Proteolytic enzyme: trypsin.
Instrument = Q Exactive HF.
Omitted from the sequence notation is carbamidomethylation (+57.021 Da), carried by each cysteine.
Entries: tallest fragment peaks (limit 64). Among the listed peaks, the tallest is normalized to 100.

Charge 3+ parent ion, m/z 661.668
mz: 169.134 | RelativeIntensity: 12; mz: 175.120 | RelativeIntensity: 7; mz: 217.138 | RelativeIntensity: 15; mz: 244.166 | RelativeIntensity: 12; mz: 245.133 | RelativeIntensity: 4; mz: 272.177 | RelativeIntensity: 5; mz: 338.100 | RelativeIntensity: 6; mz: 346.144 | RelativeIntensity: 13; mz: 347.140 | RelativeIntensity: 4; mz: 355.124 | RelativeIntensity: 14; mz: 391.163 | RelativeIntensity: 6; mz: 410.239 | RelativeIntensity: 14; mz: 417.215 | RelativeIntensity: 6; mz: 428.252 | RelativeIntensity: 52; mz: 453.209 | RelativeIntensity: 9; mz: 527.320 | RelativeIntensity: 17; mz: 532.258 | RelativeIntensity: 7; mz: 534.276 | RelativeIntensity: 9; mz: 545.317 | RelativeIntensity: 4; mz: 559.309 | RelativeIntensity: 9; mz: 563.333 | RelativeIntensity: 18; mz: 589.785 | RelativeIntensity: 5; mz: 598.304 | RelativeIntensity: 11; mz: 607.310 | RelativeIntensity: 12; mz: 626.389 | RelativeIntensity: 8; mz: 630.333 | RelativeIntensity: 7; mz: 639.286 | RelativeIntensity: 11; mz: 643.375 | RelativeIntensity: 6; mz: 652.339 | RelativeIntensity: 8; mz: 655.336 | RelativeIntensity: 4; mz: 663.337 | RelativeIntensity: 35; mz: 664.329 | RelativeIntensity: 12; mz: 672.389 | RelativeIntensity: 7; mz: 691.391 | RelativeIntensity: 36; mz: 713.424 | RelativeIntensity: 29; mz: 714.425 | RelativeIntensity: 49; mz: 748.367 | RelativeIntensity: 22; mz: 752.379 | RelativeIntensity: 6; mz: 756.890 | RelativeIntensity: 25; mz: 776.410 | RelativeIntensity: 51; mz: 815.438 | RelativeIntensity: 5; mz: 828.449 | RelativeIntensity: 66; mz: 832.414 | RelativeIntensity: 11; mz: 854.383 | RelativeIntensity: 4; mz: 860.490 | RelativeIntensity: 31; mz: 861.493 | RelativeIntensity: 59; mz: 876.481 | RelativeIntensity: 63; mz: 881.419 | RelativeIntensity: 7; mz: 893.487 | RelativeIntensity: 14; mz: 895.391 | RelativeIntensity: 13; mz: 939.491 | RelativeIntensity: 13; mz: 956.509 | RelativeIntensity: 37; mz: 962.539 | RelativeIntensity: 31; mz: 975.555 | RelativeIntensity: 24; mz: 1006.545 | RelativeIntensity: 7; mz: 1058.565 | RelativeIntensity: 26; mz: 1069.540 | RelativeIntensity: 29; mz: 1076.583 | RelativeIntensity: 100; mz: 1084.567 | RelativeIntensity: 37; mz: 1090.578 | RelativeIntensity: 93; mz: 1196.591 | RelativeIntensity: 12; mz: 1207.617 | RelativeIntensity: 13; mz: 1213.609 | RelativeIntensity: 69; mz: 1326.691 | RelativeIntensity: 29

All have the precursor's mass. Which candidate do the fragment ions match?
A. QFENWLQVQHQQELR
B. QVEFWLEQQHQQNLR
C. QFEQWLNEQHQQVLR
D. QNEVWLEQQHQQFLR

Which one? D, QNEVWLEQQHQQFLR.

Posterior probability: 0.99
Assigned peaks: 175.120 (y1); 355.124 (b3-NH3); 453.209 (b4-H2O); 534.276 (y8-NH3^2); 545.317 (y4-H2O); 563.333 (y4); 598.304 (y9-H2O^2); 607.310 (y9^2); 639.286 (b5-H2O); 655.336 (y10-NH3^2); 691.391 (y5); 752.379 (b6-H2O); 756.890 (y11^2); 828.449 (y6); 881.419 (b7-H2O); 956.509 (y7); 1084.567 (y8); 1196.591 (y9-NH3); 1213.609 (y9); 1326.691 (y10)
Likely co-fragmented peptide: IMNTFSVVPSPK (2+), giving 244.166 (y2); 245.133 (b2); 428.252 (y4); 527.320 (y5); 626.389 (y6); 713.424 (y7); 860.490 (y8)